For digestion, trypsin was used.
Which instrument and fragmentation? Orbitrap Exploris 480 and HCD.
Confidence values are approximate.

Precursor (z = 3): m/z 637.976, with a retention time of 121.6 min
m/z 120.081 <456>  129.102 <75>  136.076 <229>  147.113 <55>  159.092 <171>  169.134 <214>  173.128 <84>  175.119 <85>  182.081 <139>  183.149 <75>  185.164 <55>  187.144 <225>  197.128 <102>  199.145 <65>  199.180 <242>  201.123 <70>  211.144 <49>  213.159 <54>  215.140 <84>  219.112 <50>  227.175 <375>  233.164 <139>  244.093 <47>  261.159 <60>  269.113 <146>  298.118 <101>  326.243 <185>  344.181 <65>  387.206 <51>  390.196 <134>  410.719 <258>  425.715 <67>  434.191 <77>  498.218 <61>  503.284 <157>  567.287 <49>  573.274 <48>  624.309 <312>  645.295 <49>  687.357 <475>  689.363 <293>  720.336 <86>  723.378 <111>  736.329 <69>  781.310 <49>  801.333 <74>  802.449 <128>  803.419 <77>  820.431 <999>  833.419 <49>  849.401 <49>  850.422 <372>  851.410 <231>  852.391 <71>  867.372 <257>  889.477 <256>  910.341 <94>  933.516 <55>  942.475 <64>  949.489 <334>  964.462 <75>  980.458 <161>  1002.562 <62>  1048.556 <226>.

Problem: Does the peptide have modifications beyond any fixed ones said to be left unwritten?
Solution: Yes. To report: methylthio (MMTS) blocking on C5.

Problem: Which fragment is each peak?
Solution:
| m/z | ion |
|---|---|
| 120.081 | imm. F |
| 129.102 | y1-H2O |
| 147.113 | y1 |
| 159.092 | imm. W |
| 233.164 | a2 |
| 261.159 | b2 |
| 390.196 | y3 |
| 503.284 | y4 |
| 689.363 | y5 |
| 781.310 | b6 |
| 802.449 | y6 |
| 889.477 | y7 |
| 910.341 | b7 |
| 1002.562 | y8 |

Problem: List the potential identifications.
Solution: FLQDC[Methylthio]QELSLWINEK
Confidence: 99%
Not ruled out: -

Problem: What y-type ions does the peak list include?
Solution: y1, y3, y4, y5, y6, y7 and y8.

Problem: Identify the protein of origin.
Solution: Spectrin beta chain (Sptbn1, A6JQC5), residues 1280 to 1294.

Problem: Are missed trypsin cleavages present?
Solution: Missed sites: 0.